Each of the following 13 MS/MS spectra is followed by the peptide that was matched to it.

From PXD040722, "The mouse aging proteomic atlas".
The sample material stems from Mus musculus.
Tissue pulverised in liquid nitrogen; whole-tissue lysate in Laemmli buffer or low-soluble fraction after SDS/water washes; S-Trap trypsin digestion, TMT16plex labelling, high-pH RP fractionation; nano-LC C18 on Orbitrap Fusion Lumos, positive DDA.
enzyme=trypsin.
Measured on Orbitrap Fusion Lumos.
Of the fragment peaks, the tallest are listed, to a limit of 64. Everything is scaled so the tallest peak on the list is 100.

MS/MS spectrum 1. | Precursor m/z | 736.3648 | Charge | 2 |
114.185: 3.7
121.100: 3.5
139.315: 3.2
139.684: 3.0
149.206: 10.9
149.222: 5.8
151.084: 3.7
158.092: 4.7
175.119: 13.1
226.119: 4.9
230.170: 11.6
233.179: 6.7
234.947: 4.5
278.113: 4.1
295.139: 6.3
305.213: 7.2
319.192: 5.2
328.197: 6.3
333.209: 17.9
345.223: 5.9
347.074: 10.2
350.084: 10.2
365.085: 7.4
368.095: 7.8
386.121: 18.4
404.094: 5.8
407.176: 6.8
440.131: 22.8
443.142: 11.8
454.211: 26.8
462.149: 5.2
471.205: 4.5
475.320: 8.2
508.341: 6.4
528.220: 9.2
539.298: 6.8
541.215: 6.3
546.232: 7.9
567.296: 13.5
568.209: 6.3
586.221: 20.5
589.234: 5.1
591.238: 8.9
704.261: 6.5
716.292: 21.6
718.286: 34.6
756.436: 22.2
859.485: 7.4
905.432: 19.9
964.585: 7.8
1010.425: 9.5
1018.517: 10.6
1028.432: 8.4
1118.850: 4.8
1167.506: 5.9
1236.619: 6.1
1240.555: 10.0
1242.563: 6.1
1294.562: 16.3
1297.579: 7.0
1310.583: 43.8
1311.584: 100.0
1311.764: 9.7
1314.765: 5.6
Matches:
- [+304.2071]-C[+45.9877]IC[+45.9877]PAGSVLGR: probable
Marked peaks: y1-NH3 = 158.092 | y1 = 175.119 | internal PAG = 226.119 | intact tag = 305.213 | y3-NH3 = 328.197 | y3 = 345.223 | b1 = 454.211 | a2 = 539.298 | b2 = 567.296 | b3 = 716.292 | y8 = 756.436 | y9 = 905.432 | b7-H2O = 1010.425 | y10 = 1018.517 | b7 = 1028.432

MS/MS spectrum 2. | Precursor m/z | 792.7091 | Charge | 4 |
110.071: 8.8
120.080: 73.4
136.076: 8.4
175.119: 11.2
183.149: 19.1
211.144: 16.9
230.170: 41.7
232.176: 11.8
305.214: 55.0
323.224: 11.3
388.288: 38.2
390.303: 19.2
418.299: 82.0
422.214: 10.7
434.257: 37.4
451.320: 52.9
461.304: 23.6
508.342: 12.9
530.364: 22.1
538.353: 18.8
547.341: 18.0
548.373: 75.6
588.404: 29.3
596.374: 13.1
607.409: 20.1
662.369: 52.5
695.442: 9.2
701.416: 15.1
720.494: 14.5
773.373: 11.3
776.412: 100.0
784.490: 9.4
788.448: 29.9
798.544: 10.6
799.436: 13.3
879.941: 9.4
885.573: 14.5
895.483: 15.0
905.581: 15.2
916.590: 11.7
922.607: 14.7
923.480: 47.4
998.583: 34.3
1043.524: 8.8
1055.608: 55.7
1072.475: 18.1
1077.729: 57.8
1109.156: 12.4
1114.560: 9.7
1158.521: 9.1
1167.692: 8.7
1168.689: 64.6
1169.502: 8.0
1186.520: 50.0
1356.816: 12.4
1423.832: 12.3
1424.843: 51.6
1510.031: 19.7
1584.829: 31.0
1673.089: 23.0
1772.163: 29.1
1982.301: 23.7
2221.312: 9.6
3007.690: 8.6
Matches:
- [+304.2071]-ELDNFC[+45.9877]NPIVYK[+304.2071]PK[+304.2071]PK[+304.2071]: probable
Marked peaks: Imm-F = 120.080 | Imm-Y = 136.076 | internal PI-CO = 183.149 | internal PI = 211.144 | intact tag = 305.214 | b1 = 434.257 | y1 = 451.320 | y2-H2O = 530.364 | b2 = 547.341 | y2 = 548.373 | internal YK[+304.2071] = 596.374 | b3 = 662.369 | internal VYK[+304.2071] = 695.442 | b4 = 776.412 | parent-NH3⁴⁺ = 788.448 | a5 = 895.483 | internal PIVYK[+304.2071] = 905.581 | b5 = 923.480 | b6 = 1072.475 | y4 = 1077.729 | a7 = 1158.521 | b7-NH3 = 1169.502 | b7 = 1186.520 | y5 = 1510.031 | y6 = 1673.089 | y7 = 1772.163 | y9 = 1982.301

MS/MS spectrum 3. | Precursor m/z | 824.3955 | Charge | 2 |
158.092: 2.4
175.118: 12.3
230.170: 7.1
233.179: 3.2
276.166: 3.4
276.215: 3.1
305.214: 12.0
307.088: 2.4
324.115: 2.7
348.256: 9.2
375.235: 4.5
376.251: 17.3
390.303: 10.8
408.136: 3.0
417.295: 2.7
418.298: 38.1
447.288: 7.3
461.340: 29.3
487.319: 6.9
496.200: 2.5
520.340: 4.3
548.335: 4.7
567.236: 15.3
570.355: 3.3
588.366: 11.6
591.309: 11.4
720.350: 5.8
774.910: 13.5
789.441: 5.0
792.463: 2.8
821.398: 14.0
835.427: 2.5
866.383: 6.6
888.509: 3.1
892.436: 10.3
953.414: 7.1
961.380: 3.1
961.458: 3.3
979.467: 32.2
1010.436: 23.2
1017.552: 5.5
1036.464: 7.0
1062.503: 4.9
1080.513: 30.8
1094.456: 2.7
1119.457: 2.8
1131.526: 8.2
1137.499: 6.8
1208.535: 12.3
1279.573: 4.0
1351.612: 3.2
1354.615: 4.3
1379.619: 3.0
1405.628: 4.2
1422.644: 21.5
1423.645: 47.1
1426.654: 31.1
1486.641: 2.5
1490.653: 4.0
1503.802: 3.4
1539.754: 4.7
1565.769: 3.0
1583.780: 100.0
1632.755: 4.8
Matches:
- [+304.2071]-AATM[+15.9949]SAVEAATC[+45.9877]R: probable
Marked peaks: y1-NH3 = 158.092 | y1 = 175.118 | intact tag = 305.214 | y2-NH3 = 307.088 | y2 = 324.115 | a1 = 348.256 | b1 = 376.251 | y3-NH3 = 408.136 | b2 = 447.288 | y4 = 496.200 | a3 = 520.340 | b3 = 548.335 | y5 = 567.236 | b6-CH4SO = 789.441 | b6-H2O = 835.427 | y8 = 866.383 | b7-CH4SO = 888.509 | y9 = 953.414 | b8-CH4SO = 1017.552 | y11-CH4SO = 1137.499 | y12-CH4SO = 1208.535

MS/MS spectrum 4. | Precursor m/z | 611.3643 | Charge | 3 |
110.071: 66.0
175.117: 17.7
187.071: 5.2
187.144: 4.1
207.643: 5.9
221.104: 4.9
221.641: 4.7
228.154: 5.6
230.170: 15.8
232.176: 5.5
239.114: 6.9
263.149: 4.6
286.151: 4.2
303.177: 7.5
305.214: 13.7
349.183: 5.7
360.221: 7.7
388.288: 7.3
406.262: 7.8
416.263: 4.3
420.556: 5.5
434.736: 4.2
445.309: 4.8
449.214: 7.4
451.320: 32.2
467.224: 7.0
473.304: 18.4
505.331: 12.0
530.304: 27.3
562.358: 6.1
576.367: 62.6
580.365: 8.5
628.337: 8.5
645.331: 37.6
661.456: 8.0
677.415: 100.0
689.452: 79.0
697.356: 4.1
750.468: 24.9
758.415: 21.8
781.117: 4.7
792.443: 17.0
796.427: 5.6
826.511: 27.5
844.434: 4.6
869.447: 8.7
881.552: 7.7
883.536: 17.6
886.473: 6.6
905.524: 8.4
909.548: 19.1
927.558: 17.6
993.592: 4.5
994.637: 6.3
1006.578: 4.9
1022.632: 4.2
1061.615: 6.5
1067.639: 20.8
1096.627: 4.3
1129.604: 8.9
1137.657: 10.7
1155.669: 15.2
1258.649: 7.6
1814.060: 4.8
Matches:
- (+304.21)-TVAIHTLDPEK(+304.21): confident
Calculated mass: 1831.0700 Da
Precursor mass error: +0.6 ppm
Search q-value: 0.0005
Marked peaks: Imm-H = 110.071 | internal HT-H2O = 221.104 | internal HT = 239.114 | intact tag = 305.214 | b1 = 406.262 | y1 = 451.320 | internal HTLD = 467.224 | b2 = 505.331 | b3 = 576.367 | y2 = 580.365 | a4 = 661.456 | y3 = 677.415 | b4 = 689.452 | y4 = 792.443 | b5 = 826.511 | y5 = 905.524 | b6-H2O = 909.548 | b6 = 927.558 | y6 = 1006.578 | b7-H2O = 1022.632 | b8-H2O = 1137.657 | b8 = 1155.669

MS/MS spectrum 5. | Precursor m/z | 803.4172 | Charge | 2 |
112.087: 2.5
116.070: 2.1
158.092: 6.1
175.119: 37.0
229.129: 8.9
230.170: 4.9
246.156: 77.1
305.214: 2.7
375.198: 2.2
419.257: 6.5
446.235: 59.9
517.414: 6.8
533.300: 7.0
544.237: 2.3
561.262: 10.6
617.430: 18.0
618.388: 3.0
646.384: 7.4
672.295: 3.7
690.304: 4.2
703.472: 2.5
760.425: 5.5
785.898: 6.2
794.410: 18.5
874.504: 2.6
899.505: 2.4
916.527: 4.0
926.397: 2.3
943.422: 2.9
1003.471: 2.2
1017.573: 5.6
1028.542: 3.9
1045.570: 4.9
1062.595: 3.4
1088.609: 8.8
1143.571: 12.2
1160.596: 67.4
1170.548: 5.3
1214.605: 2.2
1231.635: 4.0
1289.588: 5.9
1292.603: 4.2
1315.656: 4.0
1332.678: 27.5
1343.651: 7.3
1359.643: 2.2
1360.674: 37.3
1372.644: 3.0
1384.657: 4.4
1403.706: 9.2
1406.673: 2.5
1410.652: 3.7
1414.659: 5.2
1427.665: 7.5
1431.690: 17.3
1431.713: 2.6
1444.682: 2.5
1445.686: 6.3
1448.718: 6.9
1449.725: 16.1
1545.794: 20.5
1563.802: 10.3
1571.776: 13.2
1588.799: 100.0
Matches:
- (+304.21)-NNLNREDAEAR: confident
Calculated mass: 1604.8191 Da
Precursor mass error: +0.4 ppm
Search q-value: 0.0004
Marked peaks: Imm-R-NH3 = 112.087 | y1-NH3 = 158.092 | y1 = 175.119 | y2-NH3 = 229.129 | y2 = 246.156 | intact tag = 305.214 | y3 = 375.198 | b1 = 419.257 | y4 = 446.235 | b2 = 533.300 | y5-NH3 = 544.237 | y5 = 561.262 | a3 = 618.388 | b3 = 646.384 | y6-H2O = 672.295 | y6 = 690.304 | b4 = 760.425 | parent-H2O²⁺ = 794.410 | b5-NH3 = 899.505 | b5 = 916.527 | y8-NH3 = 943.422 | a6 = 1017.573 | b6-NH3 = 1028.542 | b6 = 1045.570 | b7-NH3 = 1143.571 | b7 = 1160.596 | y10-NH3 = 1170.548 | b8-NH3 = 1214.605 | b8 = 1231.635 | a9 = 1332.678 | b9-NH3 = 1343.651 | b9 = 1360.674 | b10 = 1431.713

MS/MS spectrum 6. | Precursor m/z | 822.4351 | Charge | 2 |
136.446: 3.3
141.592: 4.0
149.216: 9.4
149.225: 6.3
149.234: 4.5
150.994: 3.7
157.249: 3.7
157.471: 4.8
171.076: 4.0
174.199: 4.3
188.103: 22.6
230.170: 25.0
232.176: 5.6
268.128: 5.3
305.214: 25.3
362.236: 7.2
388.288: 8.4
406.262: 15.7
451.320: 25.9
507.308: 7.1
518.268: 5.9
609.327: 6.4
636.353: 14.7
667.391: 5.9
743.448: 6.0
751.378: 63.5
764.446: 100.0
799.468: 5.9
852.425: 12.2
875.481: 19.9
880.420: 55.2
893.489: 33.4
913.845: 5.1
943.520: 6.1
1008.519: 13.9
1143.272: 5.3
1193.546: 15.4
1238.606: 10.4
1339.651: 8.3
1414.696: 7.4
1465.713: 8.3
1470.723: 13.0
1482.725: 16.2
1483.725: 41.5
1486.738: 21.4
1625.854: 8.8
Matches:
- (+304.21)-TTEDEPSEK(+304.21): confident
Calculated mass: 1642.8547 Da
Precursor mass error: +0.6 ppm
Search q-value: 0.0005
Marked peaks: intact tag = 305.214 | b1 = 406.262 | y1 = 451.320 | b2 = 507.308 | b3 = 636.353 | y3 = 667.391 | b4 = 751.378 | y4 = 764.446 | a5 = 852.425 | y5-H2O = 875.481 | b5 = 880.420 | y5 = 893.489 | y6 = 1008.519 | b8 = 1193.546 | y8 = 1238.606

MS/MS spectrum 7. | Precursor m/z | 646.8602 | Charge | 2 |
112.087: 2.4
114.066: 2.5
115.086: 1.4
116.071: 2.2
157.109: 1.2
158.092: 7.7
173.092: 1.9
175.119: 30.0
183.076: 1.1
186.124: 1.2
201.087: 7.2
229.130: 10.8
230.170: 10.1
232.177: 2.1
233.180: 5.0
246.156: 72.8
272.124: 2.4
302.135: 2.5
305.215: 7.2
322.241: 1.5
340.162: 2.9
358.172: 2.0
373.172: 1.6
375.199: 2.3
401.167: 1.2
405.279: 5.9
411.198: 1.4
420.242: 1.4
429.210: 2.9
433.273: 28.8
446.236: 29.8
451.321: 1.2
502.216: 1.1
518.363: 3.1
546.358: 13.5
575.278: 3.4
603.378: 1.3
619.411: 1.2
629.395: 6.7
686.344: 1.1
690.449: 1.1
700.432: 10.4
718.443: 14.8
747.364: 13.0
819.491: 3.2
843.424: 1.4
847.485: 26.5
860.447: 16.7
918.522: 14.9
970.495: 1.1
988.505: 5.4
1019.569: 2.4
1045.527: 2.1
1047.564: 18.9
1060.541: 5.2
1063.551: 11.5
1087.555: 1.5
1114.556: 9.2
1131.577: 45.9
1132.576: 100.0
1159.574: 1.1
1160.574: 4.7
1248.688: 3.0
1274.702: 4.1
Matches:
- (+304.21)-QLTAEAEAR: confident
Calculated mass: 1291.7057 Da
Precursor mass error: +0.1 ppm
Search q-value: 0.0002
Marked peaks: Imm-R-NH3 = 112.087 | y1-H2O = 157.109 | y1-NH3 = 158.092 | internal TA = 173.092 | y1 = 175.119 | internal AE-H2O = 183.076 | internal AE = 201.087 | y2-NH3 = 229.130 | y2 = 246.156 | internal AEA = 272.124 | internal TAE = 302.135 | intact tag = 305.215 | y3-NH3 = 358.172 | internal TAEA = 373.172 | y3 = 375.199 | internal AEAE = 401.167 | a1 = 405.279 | y4-NH3 = 429.210 | b1 = 433.273 | y4 = 446.236 | a2 = 518.363 | b2 = 546.358 | y5 = 575.278 | a3 = 619.411 | b3-H2O = 629.395 | a4 = 690.449 | b4-H2O = 700.432 | b4 = 718.443 | y7 = 747.364 | a5 = 819.491 | y8-NH3 = 843.424 | b5 = 847.485 | y8 = 860.447 | b6 = 918.522 | a7 = 1019.569 | b7 = 1047.564

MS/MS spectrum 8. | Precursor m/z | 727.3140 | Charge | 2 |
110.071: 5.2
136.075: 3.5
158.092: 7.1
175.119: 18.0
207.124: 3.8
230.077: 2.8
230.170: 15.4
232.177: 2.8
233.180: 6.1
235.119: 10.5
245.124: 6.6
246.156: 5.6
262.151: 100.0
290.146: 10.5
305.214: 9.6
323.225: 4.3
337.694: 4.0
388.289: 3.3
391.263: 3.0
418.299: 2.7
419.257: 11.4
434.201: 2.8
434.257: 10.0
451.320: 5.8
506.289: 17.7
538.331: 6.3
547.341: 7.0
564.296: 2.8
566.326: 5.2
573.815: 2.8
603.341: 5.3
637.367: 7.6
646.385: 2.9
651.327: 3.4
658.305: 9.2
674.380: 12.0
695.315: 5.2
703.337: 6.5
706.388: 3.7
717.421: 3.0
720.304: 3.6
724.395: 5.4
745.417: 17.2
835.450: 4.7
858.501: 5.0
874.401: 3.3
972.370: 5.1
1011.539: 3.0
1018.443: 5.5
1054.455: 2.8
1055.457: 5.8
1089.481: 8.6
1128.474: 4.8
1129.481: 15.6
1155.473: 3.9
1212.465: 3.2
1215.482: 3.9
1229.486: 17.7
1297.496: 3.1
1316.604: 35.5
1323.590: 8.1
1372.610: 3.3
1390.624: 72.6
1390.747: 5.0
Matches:
- [+304.2071]-NFASC[+45.9877]M[+15.9949]GDSR: probable
Marked peaks: y1-NH3 = 158.092 | y1 = 175.119 | y2-NH3 = 245.124 | y2 = 262.151 | intact tag = 305.214 | a1 = 391.263 | b1 = 419.257 | y4 = 434.201 | a2 = 538.331 | b2 = 566.326 | b3 = 637.367 | parent-CH4SO²⁺ = 695.315 | b4-H2O = 706.388 | b4 = 724.395 | b8-CH4SO = 1128.474

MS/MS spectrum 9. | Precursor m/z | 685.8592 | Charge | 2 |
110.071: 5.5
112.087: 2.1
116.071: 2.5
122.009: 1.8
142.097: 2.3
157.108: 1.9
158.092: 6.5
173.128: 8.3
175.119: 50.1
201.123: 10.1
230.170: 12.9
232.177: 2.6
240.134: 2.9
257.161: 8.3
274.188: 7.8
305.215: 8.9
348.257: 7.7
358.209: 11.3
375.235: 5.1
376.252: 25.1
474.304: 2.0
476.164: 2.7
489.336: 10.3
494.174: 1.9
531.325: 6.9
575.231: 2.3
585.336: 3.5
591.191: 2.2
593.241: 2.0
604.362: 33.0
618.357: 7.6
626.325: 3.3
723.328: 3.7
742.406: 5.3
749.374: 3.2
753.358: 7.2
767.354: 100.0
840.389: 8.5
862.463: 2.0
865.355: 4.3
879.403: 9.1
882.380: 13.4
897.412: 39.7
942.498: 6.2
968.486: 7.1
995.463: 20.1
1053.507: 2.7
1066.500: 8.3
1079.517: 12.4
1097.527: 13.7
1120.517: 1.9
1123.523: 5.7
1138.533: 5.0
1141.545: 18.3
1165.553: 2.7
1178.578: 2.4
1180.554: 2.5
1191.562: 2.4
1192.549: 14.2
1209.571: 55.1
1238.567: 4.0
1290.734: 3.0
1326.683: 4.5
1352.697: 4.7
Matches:
- [+304.2071]-ALDC[+45.9877]SGVTVR: probable
Marked peaks: Imm-R-NH3 = 112.087 | y1-H2O = 157.108 | y1-NH3 = 158.092 | internal VT-CO = 173.128 | y1 = 175.119 | internal VT = 201.123 | y2-NH3 = 257.161 | y2 = 274.188 | intact tag = 305.215 | a1 = 348.257 | y3-NH3 = 358.209 | y3 = 375.235 | b1 = 376.252 | y4 = 474.304 | b2 = 489.336 | y5 = 531.325 | b3 = 604.362 | y6 = 618.357 | b4 = 753.358 | y7 = 767.354 | b5 = 840.389 | y8-NH3 = 865.355 | b6-H2O = 879.403 | y8 = 882.380 | b6 = 897.412 | y9 = 995.463 | b8-H2O = 1079.517 | b8 = 1097.527 | b9-H2O = 1178.578

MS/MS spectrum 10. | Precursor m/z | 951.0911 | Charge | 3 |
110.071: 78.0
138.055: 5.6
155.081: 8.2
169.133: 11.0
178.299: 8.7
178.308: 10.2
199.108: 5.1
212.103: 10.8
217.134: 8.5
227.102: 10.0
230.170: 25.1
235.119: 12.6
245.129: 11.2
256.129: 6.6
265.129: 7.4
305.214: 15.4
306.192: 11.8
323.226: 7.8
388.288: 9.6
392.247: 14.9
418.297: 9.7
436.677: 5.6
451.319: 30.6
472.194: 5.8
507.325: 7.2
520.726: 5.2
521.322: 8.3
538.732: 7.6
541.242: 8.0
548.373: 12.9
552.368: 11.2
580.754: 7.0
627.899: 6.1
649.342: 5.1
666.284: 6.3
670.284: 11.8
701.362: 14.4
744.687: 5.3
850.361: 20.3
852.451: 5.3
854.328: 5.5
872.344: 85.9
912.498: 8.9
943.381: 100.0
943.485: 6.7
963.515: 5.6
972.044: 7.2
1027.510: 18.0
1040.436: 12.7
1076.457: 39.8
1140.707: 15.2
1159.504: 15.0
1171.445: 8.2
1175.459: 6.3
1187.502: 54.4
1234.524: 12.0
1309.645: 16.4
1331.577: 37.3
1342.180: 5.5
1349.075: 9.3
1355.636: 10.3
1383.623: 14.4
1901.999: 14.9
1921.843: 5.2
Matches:
- [+304.2071]-SC[+45.9877]ESDAPFPVHPGTPEC[+45.9877]C[+45.9877]TK[+304.2071]: probable
Marked peaks: Imm-H = 110.071 | internal PG = 155.081 | internal TP = 199.108 | internal PF-CO = 217.134 | internal PE = 227.102 | internal HP = 235.119 | internal PF = 245.129 | internal PGT = 256.129 | intact tag = 305.214 | b1 = 392.247 | y1 = 451.319 | y6²⁺ = 538.732 | b2 = 541.242 | y2 = 552.368 | b3 = 670.284 | y3 = 701.362 | y4 = 850.361 | b5-H2O = 854.328 | b5 = 872.344 | b6 = 943.381 | b7 = 1040.436 | y6 = 1076.457 | a8 = 1159.504 | b8 = 1187.502 | y8 = 1234.524 | y9 = 1331.577 | a10 = 1355.636 | b10 = 1383.623

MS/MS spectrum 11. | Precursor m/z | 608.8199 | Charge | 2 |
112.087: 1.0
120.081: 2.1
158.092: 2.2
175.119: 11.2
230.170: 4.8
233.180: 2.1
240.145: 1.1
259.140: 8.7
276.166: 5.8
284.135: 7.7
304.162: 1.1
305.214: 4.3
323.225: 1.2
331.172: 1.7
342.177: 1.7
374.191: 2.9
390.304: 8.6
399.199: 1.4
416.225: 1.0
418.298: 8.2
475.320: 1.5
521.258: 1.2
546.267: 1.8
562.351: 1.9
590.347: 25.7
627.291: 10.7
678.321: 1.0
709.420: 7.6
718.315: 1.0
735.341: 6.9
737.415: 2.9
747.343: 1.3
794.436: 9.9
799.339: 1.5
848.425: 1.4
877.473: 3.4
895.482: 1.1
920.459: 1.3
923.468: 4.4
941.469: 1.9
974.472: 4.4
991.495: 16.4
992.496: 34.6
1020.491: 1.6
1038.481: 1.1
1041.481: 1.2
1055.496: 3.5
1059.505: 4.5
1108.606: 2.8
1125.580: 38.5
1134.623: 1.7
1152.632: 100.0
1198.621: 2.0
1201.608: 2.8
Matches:
- (+304.21)-IGDFGM(+15.99)TR: confident
Calculated mass: 1215.6242 Da
Precursor mass error: +0.8 ppm
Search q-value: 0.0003
Marked peaks: Imm-R-NH3 = 112.087 | Imm-F = 120.081 | y1-NH3 = 158.092 | y1 = 175.119 | y2-NH3 = 259.140 | y2 = 276.166 | intact tag = 305.214 | a1 = 390.304 | y4-CH4SO = 416.225 | b1 = 418.298 | b2 = 475.320 | a3 = 562.351 | b3 = 590.347 | y5 = 627.291 | y6-CH4SO = 678.321 | a4 = 709.420 | y7-CH4SO = 735.341 | b4 = 737.415 | b5 = 794.436 | y7 = 799.339 | b6-CH4SO = 877.473 | b6-H2O = 923.468 | b6 = 941.469

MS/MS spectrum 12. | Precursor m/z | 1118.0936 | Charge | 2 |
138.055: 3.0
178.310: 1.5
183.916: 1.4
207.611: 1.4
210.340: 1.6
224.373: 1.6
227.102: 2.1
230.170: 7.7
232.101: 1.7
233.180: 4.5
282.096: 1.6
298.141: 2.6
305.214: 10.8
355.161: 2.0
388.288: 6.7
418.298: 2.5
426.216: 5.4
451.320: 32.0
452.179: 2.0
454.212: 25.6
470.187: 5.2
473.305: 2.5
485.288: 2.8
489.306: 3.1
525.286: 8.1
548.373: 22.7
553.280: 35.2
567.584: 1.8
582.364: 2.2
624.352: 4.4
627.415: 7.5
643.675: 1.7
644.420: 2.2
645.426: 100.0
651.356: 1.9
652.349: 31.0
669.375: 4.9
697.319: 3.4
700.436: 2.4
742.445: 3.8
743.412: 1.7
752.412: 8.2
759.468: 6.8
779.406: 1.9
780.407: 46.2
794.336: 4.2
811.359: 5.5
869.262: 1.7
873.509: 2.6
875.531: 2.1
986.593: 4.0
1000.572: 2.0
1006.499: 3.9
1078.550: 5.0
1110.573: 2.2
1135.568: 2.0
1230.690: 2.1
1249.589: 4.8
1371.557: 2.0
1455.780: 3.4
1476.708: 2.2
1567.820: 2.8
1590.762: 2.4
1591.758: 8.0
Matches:
- [+304.2071]-C[+45.9877]VVQPEAGDLNNPPK[+304.2071]: probable
Marked peaks: internal PE = 227.102 | internal PEA = 298.141 | intact tag = 305.214 | internal QPE = 355.161 | a1 = 426.216 | y1 = 451.320 | b1 = 454.212 | internal PEAGD = 470.187 | a2 = 525.286 | y2 = 548.373 | b2 = 553.280 | a3 = 624.352 | y3-H2O = 627.415 | y3 = 645.426 | b3 = 652.349 | y4-NH3 = 742.445 | a4 = 752.412 | y4 = 759.468 | b4 = 780.407 | y5 = 873.509 | y6 = 986.593 | b6 = 1006.499 | b9 = 1249.589 | y11 = 1455.780 | b11 = 1476.708 | b12 = 1590.762

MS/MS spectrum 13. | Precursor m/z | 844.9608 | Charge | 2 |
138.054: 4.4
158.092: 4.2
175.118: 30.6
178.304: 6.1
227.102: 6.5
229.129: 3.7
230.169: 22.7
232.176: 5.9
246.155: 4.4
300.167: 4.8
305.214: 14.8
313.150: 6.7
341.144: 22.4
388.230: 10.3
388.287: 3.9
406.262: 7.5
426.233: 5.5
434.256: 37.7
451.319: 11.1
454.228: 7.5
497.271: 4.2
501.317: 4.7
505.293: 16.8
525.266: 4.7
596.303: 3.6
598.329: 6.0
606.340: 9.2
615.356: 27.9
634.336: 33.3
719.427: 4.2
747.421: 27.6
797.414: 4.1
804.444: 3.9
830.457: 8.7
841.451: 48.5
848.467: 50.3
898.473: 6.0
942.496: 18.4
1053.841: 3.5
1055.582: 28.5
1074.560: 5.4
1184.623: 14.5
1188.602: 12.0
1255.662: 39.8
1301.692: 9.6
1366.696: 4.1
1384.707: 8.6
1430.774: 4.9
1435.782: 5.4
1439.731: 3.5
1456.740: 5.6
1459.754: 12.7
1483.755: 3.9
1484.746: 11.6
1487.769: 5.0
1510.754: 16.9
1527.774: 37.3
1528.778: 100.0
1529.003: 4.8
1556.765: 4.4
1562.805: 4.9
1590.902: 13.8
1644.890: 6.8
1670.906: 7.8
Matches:
- (+304.21)-EAELTPENIAAAR: confident
Calculated mass: 1687.9066 Da
Precursor mass error: +0.3 ppm
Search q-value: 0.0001
Marked peaks: y1-NH3 = 158.092 | y1 = 175.118 | internal PE = 227.102 | y2-NH3 = 229.129 | y2 = 246.155 | y3-NH3 = 300.167 | intact tag = 305.214 | internal PEN = 341.144 | y4 = 388.230 | a1 = 406.262 | b1 = 434.256 | internal PENI = 454.228 | y5 = 501.317 | b2 = 505.293 | internal PENIA = 525.266 | internal PENIAA = 596.303 | y6-NH3 = 598.329 | a3 = 606.340 | y6 = 615.356 | b3 = 634.336 | a4 = 719.427 | b4 = 747.421 | b5-H2O = 830.457 | y8 = 841.451 | b5 = 848.467 | y9 = 942.496 | y10 = 1055.582 | b7 = 1074.560 | y11 = 1184.623 | b8 = 1188.602 | y12 = 1255.662 | b9 = 1301.692